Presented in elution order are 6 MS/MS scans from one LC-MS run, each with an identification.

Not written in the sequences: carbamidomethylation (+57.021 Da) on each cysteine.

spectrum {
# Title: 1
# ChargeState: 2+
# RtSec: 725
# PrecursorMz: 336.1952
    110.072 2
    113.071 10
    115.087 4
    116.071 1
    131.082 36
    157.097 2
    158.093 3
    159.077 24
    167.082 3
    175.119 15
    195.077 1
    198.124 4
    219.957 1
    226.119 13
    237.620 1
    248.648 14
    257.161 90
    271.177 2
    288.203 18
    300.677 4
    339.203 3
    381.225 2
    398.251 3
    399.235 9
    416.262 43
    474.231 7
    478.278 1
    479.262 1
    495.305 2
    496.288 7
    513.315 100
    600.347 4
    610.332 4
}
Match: ASPLGAR
Confidence: fairly high
Molecular formula: C28H50N10O9
Error: -0.6 ppm
Bond coverage: 4 of 6
Source protein: Ataxin-2 (ATXN2, Q99700)
Observed mass: 670.376 Da
Interpreted peaks:
175.119  y_1 +R
416.262  y_4 +LGA
513.315  y_5 +P
257.161  y_5++
600.347  y_6 +S
300.677  y_6++
159.077  b_2 +AS
158.093  y_1-NH3
398.251  y_4-H2O
399.235  y_4-NH3
496.288  y_5-NH3
248.648  y_5-NH3++
479.262  b_6-H2O
131.082  a_2
339.203  internal PLGA

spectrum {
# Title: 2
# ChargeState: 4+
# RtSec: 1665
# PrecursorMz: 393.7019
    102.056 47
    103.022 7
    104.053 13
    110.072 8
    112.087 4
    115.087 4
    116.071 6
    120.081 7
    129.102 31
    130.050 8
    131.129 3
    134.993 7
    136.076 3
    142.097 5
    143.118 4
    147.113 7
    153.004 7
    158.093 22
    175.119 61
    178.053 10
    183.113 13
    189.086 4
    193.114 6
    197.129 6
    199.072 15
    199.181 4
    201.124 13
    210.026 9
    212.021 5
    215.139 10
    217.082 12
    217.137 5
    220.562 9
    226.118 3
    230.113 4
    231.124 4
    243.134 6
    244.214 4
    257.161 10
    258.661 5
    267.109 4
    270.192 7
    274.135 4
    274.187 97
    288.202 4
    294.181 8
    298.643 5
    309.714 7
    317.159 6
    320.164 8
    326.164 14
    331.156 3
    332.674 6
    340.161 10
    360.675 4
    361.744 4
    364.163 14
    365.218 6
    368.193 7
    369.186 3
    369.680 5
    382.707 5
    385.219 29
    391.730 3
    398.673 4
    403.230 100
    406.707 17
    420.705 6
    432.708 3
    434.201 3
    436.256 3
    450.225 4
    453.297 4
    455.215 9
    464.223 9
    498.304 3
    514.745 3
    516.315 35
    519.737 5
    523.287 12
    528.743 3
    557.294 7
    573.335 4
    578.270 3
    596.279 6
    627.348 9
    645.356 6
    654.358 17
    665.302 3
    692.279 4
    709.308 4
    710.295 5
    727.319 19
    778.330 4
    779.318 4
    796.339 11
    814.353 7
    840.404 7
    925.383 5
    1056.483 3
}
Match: NKHESMISELEVR
Confidence: high
Molecular formula: C65H110N20O23S
Error: +0.7 ppm
Bond coverage: 8 of 12
Source protein: Myosin-11 (MYH11, P35749)
Observed mass: 1570.778 Da
Interpreted peaks:
175.119  y_1 +R
274.187  y_2 +V
403.230  y_3 +E
516.315  y_4 +L
258.661  y_4++
645.356  y_5 +E
596.279  b_5
298.643  b_5++
727.319  b_6 +M
364.163  b_6++
840.404  b_7 +I
420.705  b_7++
464.223  b_8++ +S
1056.483  b_9 +E
528.743  b_9++
158.093  y_1-NH3
257.161  y_2-NH3
385.219  y_3-H2O
193.114  y_3-H2O++
498.304  y_4-H2O
627.348  y_5-H2O
226.118  b_2-NH3
578.270  b_5-H2O
709.308  b_6-H2O
710.295  b_6-NH3
455.215  b_8-H2O++
519.737  b_9-H2O++
183.113  internal IS-H2O
189.086  internal ES-CO
199.072  internal ES-H2O
201.124  internal IS
215.139  internal EL-CO
217.082  internal ES
243.134  internal EL
267.109  internal HE
102.056  imm E
104.053  imm M
110.072  imm H
112.087  imm R-NH3

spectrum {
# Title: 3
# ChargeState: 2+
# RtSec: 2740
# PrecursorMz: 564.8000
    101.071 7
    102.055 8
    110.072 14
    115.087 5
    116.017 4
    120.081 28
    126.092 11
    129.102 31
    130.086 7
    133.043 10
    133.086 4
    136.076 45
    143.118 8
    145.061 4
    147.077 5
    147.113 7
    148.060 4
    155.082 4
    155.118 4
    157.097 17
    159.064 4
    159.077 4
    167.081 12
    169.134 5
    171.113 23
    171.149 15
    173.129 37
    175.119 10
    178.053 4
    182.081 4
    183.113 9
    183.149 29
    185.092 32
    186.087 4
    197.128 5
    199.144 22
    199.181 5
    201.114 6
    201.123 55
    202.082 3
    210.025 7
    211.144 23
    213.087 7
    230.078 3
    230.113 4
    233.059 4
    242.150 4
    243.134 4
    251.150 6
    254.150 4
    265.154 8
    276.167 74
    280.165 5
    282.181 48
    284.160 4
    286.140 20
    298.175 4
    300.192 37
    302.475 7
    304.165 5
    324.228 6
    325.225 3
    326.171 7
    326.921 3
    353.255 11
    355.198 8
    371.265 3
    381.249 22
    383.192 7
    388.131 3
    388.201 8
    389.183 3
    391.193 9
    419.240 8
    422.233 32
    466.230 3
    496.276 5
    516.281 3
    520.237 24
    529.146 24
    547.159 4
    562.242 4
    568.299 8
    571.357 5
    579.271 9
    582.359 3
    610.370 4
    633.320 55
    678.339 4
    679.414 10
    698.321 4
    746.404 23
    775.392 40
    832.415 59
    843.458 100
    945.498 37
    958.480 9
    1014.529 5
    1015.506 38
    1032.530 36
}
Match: IGDPLLEDTR
Confidence: high
Molecular formula: C48H81N13O18
Error: +2.8 ppm
Bond coverage: 9 of 9
Source protein: 4-trimethylaminobutyraldehyde dehydrogenase (ALDH9A1, P49189)
Observed mass: 1127.585 Da
Interpreted peaks:
175.119  y_1 +R
276.167  y_2 +T
391.193  y_3 +D
520.237  y_4 +E
633.320  y_5 +L
746.404  y_6 +L
843.458  y_7 +P
422.233  y_7++
958.480  y_8 +D
1015.506  y_9 +G
171.113  b_2 +IG
286.140  b_3 +D
383.192  b_4 +P
496.276  b_5 +L
143.118  a_2
355.198  a_4
324.228  internal PLL
326.171  internal DPL
568.299  internal PLLED
102.055  imm E

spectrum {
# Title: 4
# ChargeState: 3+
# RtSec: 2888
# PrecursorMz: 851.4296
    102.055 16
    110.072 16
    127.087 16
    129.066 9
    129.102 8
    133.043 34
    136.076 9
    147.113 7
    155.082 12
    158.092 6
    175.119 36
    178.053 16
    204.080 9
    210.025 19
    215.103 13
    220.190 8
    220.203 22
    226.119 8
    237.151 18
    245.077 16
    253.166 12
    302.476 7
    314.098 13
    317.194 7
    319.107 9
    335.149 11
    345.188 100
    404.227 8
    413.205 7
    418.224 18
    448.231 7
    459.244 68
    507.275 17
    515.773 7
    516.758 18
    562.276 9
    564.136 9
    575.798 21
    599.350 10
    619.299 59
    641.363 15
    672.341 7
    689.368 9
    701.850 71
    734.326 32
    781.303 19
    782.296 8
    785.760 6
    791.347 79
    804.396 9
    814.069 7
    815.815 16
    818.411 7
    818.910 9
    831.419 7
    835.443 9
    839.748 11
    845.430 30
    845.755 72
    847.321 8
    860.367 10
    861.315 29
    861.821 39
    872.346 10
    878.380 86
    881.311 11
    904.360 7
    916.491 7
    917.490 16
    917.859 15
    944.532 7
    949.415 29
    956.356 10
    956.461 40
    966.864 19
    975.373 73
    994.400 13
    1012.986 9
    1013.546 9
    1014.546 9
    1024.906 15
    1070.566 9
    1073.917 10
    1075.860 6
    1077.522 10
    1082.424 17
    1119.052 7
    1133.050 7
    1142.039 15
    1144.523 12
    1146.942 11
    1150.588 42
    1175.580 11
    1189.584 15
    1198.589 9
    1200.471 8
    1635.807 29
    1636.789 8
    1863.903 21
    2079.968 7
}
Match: IRELEGHISDLQEDLDSERAAR
Confidence: high
Molecular formula: C105H174N34O40
Error: +1.7 ppm
Bond coverage: 12 of 21
Source protein: Myosin-11 (MYH11, P35749)
Observed mass: 2551.267 Da
Interpreted peaks:
175.119  y_1 +R
317.194  y_3 +AA
237.151  y_4++ +R
689.368  y_6 +SE
345.188  y_6++
804.396  y_7 +D
917.490  y_8 +L
459.244  y_8++
516.758  y_9++ +D
701.850  y_12++ +LQE
956.461  y_17++
1077.522  y_19++ +LE
1142.039  y_20++ +E
641.363  b_5
835.443  b_7 +GH
418.224  b_7++
1150.588  b_10 +ISD
575.798  b_10++
1635.807  b_14
818.411  b_14++
1863.903  b_16 +LD
2079.968  b_18 +SE
1189.584  b_21++ +RAA
158.092  y_1-NH3
672.341  y_6-NH3
1144.523  y_10-NH3
1133.050  y_20-H2O++
253.166  b_2-NH3
127.087  b_2-NH3++
845.430  precursor-H2O+++
845.755  precursor-NH3+++
245.077  internal ED
102.055  imm E
110.072  imm H
818.910  b_14++ 13C

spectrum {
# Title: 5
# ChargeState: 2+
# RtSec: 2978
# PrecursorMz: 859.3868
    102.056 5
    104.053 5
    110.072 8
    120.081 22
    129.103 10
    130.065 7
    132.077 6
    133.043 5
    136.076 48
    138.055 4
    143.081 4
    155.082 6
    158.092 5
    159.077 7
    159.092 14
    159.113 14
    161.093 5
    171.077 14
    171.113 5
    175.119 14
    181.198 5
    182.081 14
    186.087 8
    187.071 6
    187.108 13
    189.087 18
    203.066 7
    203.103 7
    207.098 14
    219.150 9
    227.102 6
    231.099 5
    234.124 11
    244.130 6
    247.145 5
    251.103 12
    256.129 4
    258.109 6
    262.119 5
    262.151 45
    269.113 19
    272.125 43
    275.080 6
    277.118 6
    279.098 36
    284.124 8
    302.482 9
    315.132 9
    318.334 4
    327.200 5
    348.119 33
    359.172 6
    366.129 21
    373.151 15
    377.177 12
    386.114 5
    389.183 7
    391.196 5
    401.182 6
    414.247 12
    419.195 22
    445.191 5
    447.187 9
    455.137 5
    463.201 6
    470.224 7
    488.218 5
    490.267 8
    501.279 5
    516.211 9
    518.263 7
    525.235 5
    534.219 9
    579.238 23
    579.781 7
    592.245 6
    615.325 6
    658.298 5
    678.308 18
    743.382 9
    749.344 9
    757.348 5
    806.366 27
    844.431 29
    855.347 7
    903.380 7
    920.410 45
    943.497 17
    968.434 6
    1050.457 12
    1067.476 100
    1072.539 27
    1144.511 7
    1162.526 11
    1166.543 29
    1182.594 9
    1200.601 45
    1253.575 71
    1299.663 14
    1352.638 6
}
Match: YDSVSVFNGAVSDDSR
Confidence: high
Molecular formula: C72H108N20O29
Error: -0.0 ppm
Bond coverage: 13 of 15
Source protein: Procollagen C-endopeptidase enhancer 1 (PCOLCE, Q15113)
Observed mass: 1716.759 Da
Interpreted peaks:
175.119  y_1 +R
262.151  y_2 +S
377.177  y_3 +D
579.238  y_5 +SD
678.308  y_6 +V
749.344  y_7 +A
806.366  y_8 +G
920.410  y_9 +N
1067.476  y_10 +F
1166.543  y_11 +V
1253.575  y_12 +S
1352.638  y_13 +V
279.098  b_2 +YD
366.129  b_3 +S
158.092  y_1-NH3
359.172  y_3-H2O
903.380  y_9-NH3
1050.457  y_10-NH3
525.235  y_10-H2O++
348.119  b_3-H2O
447.187  b_4-H2O
534.219  b_5-H2O
251.103  a_2
159.113  internal SV-CO
171.113  internal AV
187.108  internal SV
203.066  internal DS
219.150  internal VF-CO
234.124  internal FN-CO
247.145  internal VF
262.119  internal FN
120.081  imm F
136.076  imm Y

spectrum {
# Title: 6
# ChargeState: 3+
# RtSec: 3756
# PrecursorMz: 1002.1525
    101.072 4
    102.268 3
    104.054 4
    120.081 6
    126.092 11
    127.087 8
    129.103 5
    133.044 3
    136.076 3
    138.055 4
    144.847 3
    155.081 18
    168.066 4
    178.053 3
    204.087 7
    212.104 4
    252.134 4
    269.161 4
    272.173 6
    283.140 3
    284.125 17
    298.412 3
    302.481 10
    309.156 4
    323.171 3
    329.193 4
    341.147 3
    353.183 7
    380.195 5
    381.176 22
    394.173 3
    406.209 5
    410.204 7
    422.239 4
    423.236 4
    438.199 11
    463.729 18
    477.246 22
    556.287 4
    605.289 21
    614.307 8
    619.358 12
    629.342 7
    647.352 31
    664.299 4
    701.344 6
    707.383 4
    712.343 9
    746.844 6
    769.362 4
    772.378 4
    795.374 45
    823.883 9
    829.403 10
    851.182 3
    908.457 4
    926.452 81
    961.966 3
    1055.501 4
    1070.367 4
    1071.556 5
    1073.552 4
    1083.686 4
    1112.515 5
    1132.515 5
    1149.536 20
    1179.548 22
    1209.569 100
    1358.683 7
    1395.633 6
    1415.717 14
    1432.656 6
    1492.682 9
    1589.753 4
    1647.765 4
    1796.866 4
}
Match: GLPGPPGAPGPQGFQGPPGEPGEPGASGPMGPR
Confidence: high
Molecular formula: C132H198N38O41S
Error: +2.0 ppm
Bond coverage: 16 of 32
Source protein: Collagen alpha-1(I) chain (COL1A1, P02452)
Observed mass: 3003.436 Da
Interpreted peaks:
272.173  y_2 +PR
329.193  y_3 +G
614.307  y_6 +GPM
701.344  y_7 +S
772.378  y_8 +A
829.403  y_9 +G
926.452  y_10 +P
463.729  y_10++
1055.501  y_11 +E
1112.515  y_12 +G
1209.569  y_13 +P
605.289  y_13++
1395.633  y_15 +GE
1492.682  y_16 +P
746.844  y_16++
1589.753  y_17 +P
795.374  y_17++
823.883  y_18++ +G
1179.548  y_25++
422.239  b_5
647.352  b_8 +PGA
1358.683  b_15
1415.717  b_16 +G
629.342  b_8-H2O
619.358  a_8
127.087  internal PG-CO
155.081  internal PG
252.134  internal PGP
283.140  internal GPQ
284.125  internal PGE
309.156  internal GPPG
323.171  internal PPGA
341.147  internal GEPG
380.195  internal PGPQ
381.176  internal PPGE
406.209  internal PGPPG
438.199  internal PGEPG
477.246  internal PGPPGA
101.072  imm Q
104.054  imm M
120.081  imm F

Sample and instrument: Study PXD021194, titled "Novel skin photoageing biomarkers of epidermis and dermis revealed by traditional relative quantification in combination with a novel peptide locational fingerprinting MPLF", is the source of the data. The material is from Homo sapiens. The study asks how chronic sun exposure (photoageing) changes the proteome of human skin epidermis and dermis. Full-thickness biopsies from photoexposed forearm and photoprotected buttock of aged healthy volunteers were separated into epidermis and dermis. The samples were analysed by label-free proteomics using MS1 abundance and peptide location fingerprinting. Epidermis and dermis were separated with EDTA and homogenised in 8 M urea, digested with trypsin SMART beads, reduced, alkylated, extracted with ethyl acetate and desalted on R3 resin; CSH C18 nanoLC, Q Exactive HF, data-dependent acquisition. Peptides were produced with trypsin as the protease.